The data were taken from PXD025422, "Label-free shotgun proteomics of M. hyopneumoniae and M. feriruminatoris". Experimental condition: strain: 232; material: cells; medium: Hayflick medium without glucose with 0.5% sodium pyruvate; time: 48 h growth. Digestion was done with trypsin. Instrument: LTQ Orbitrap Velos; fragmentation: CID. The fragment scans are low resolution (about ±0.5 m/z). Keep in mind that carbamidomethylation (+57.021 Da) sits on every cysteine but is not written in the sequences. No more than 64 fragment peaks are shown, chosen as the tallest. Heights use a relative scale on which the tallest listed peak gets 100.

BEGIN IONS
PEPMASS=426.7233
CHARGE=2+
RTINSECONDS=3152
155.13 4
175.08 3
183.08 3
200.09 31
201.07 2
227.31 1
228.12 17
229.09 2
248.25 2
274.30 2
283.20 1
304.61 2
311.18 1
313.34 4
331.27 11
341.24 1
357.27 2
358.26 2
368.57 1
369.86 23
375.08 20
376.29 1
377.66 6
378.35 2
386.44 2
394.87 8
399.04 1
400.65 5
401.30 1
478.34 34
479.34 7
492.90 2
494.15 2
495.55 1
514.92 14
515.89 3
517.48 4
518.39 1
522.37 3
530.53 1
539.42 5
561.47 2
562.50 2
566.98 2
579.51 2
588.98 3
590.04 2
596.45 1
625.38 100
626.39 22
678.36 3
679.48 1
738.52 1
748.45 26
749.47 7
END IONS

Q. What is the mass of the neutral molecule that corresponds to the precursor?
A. Neutral mass = 2 × (m/z − 1.00728) = 851.432 Da.

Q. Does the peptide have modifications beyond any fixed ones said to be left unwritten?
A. Yes, list oxidation on M3.

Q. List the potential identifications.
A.
  NIM[Oxidation]FGVR (prob. 99%)

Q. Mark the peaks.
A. y1+ = 175.08 | y3+ = 331.27 | y4+ = 478.34 | y5+ = 625.38 | y6++ = 369.86 | b2+ = 228.12 | b3+ = 375.08 | b4+ = 522.37 | b6+ = 678.36 | b3-NH3+ = 358.26 | a2+ = 200.09 | y4+ 13C = 479.34 | y5+ 13C = 626.39 | b6+ 13C = 679.48

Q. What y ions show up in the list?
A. y1, y3, y4, y5 and y6.

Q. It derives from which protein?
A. transketolase (tktA, Q600M4, Mesomycoplasma hyopneumoniae), residues 379 to 385.

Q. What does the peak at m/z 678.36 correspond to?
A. Assignment for m/z 678.36: b6+, i.e. the first 6 residues (NIMFGV), charge 1+.

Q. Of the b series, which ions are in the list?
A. b2, b3, b4 and b6.